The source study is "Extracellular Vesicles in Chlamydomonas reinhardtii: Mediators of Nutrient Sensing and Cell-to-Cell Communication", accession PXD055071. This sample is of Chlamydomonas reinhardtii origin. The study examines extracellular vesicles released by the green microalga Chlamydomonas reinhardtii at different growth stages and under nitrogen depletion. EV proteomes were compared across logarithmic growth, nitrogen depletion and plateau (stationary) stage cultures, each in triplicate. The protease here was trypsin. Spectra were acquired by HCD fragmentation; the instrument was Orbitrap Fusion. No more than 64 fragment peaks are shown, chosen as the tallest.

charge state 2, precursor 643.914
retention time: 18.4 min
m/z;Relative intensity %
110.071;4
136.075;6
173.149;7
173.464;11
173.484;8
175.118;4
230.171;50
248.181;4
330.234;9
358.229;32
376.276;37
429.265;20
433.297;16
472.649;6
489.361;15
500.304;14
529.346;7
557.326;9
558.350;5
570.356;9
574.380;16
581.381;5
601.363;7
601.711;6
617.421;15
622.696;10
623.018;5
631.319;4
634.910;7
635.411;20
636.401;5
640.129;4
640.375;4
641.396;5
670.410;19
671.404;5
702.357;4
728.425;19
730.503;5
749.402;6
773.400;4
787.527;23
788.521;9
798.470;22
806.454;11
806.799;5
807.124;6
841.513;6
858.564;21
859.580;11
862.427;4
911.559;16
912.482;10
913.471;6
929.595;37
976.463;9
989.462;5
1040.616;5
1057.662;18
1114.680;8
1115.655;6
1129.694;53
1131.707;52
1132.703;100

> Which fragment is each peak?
{"376.276": "y(1)+ +K(+229.16)", "489.361": "y(2)+ +L", "617.421": "y(3)+ +Q", "730.503": "y(4)+ +L", "787.527": "y(5)+ +G", "858.564": "y(6)+ +A", "929.595": "y(7)+ +A", "358.229": "b(1)+ +(+229.16)-Q", "429.265": "b(2)+ +A", "500.304": "b(3)+ +A", "557.326": "b(4)+ +G", "670.410": "b(5)+ +L", "798.470": "b(6)+ +Q", "911.559": "b(7)+ +L", "330.234": "a(1)+", "634.910": "prec-H2O++", "230.171": "tag ion"}

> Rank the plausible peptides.
(+229.16)-QAAGLQLK(+229.16)
Confidence: very high

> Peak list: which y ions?
y1, y2, y3, y4, y5, y6 and y7.

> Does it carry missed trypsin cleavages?
No site was missed.

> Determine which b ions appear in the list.
b1, b2, b3, b4, b5, b6 and b7.

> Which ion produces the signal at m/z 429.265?
The signal at m/z 429.265 corresponds to b(2)+, namely the first 2 residues (QA), charge 1+.